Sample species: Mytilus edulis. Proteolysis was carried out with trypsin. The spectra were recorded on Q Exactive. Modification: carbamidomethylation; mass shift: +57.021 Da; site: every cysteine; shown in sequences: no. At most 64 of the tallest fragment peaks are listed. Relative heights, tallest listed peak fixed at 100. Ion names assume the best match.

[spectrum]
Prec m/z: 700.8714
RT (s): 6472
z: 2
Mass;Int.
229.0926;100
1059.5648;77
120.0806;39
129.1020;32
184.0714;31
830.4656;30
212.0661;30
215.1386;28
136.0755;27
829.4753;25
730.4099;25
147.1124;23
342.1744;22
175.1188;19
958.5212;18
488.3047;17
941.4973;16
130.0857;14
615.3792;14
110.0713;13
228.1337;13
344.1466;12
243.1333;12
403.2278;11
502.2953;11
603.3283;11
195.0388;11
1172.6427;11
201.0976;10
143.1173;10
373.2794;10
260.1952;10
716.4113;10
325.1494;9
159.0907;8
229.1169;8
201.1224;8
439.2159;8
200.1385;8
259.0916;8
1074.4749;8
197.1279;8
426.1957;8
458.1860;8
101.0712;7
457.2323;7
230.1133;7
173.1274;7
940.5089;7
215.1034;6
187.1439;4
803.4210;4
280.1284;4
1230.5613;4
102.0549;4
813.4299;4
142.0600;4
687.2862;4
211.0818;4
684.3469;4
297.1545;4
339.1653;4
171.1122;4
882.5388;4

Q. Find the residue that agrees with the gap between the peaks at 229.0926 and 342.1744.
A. The step is 113.0818; leucine or isoleucine (L/I) has residue mass 113.0841 and matches it.

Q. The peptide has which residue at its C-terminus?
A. Lysine, symbol K.

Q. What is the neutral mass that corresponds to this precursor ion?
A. 1399.728 Da, found by subtracting 1.00728 from the m/z and multiplying the difference by 2.

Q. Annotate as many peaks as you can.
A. 229.0926: b2, 1059.5648: y9, 129.1020: y1-H2O, 830.4656: y7, 212.0661: b2-NH3, 215.1386: internal IT, 147.1124: y1, 342.1744: b3, 958.5212: y8, 488.3047: y4, 941.4973: y8-NH3, 130.0857: y1-NH3, 228.1337: internal NI, 603.3283: y5, 1172.6427: y10, 201.0976: a2, 373.2794: y3, 260.1952: y2, 716.4113: y6, 325.1494: b3-NH3, 229.1169: internal LD, 201.1224: internal LD-CO, 200.1385: internal NI-CO, 197.1279: internal IT-H2O, 426.1957: b4-NH3, 458.1860: internal NLDD, 101.0712: Imm-Q, 230.1133: internal TQ, 940.5089: y8-H2O, 187.1439: internal IT-CO, 813.4299: y7-NH3, 211.0818: b2-H2O

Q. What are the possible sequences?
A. NNITQNLDDLLK
Probability correct: 0.99

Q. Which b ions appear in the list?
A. b2 and b3.

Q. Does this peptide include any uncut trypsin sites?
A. No.